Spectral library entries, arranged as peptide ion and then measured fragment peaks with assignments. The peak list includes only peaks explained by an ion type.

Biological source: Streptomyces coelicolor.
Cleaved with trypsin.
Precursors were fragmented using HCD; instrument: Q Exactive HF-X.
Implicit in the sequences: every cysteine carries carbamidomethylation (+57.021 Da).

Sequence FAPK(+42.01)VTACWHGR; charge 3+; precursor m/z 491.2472
110.0714	9	H immonium
120.0808	51	F immonium
126.0913	100	K(ac)-NH3 immonium
133.0430	6	C(cam) immonium
159.0915	9	W immonium
175.1187	13	y1
191.1176	24	a2
219.1125	9	b2
232.1397	10	y2
367.2340	8	int PK(+42.01)V
369.1984	12	y3
418.5442	23	y10 3+
555.2778	9	y4
627.3126	8	y10 2+
715.3066	7	y5
786.3444	7	y6
887.3943	15	y7
986.4592	14	y8
Certainty: almost certain, 99%